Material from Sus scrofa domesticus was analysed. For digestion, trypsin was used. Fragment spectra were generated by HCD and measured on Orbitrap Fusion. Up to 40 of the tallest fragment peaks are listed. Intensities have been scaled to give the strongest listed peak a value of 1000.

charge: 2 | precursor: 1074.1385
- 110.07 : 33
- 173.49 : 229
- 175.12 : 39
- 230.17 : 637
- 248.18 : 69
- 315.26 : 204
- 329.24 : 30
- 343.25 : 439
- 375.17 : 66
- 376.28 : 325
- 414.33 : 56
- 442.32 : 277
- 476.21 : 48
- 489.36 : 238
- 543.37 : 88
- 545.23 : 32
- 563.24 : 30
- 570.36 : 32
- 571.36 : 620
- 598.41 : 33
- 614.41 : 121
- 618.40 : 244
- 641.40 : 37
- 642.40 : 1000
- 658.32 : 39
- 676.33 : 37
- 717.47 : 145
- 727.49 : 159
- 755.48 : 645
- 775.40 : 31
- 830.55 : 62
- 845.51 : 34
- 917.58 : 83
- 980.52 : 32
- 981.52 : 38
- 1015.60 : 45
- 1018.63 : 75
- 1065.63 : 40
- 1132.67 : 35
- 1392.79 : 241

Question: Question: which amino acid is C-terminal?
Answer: Lysine (K).

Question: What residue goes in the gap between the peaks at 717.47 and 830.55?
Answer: The spacing comes out at 113.08. That corresponds to leucine or isoleucine (L/I), residue mass 113.08.

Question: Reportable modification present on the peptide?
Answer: Yes (a TMT 6/10/11-plex tag on the N-terminus and a TMT 6/10/11-plex tag on K15).

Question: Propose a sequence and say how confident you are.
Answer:
- [TMT6plex]-LVEALPYNTSLVELK[TMT6plex] (prob. 99%)

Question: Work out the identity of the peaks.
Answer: 642.40 b4, 755.48 b5, 230.17 whole tag, 571.36 b3, 343.25 b1, 376.28 y1, 442.32 b2, 618.40 y3, 1392.79 y10, 489.36 y2, 315.26 a1, 727.49 a5, 717.47 y4, 614.41 a4, 543.37 a3, 917.58 y6, 1018.63 y7, 375.17 internal-PYN, 830.55 y5, 414.33 a2, 476.21 internal-PYNT, 1015.60 b7, 1065.63 p-NH3^2, 676.33 internal-PYNTSL, 1132.67 y8, 563.24 internal-PYNTS

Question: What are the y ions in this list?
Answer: y1, y2, y3, y4, y5, y6, y7, y8 and y10.

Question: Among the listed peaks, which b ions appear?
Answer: b1, b2, b3, b4, b5 and b7.

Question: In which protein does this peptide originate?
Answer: Nuclear cap-binding protein subunit 1 (NCBP1, A0A4X1UCA5), residues 272 to 286; the same sequence is also encoded elsewhere (other genes: 1).